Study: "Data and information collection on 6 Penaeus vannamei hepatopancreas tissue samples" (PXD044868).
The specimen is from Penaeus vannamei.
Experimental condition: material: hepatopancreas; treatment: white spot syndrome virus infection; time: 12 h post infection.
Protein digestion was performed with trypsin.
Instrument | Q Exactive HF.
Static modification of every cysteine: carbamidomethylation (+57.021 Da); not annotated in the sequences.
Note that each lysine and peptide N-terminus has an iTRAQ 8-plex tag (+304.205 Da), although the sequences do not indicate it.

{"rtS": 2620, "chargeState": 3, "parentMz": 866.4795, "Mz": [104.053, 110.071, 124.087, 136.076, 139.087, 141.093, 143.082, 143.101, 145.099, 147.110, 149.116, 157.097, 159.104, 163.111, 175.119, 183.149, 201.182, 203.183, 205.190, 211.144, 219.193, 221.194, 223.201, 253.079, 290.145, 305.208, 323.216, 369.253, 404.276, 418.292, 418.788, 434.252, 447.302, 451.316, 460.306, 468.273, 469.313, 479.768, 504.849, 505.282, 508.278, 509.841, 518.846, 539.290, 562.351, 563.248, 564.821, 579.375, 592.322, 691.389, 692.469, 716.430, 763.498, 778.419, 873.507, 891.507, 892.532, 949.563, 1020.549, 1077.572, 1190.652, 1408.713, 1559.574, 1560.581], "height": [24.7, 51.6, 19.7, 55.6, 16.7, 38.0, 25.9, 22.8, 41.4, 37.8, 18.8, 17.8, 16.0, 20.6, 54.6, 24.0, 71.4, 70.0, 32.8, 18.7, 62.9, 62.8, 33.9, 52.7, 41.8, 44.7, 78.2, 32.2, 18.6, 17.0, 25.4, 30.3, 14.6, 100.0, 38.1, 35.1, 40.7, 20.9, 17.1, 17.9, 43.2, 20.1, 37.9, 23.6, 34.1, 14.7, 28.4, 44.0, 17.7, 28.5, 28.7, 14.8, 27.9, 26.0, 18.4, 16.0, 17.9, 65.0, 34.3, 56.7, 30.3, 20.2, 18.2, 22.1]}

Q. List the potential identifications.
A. EASVSLEGLSSGQVGEAIQK [0.99]

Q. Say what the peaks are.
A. 451.316: y1, 949.563: y6, 1077.572: b8, 579.375: y2, 1020.549: b7, 562.351: y2-NH3, 434.252: b1, 1190.652: b9, 692.469: y3, 691.389: b4, 763.498: y4, 778.419: b5, 873.507: b6-H2O, 892.532: y5, 592.322: b3, 891.507: b6

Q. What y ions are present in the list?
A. y1, y2, y3, y4, y5 and y6.

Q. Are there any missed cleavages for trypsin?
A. No missed cleavages.

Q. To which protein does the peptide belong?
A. NADH dehydrogenase [ubiquinone] 1 alpha subcomplex subunit 2 (C7M84_006274, A0A423TFC8), residues 71 to 90.

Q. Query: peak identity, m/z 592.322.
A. m/z 592.322 represents b3, namely the first 3 residues (EAS), charge 1+.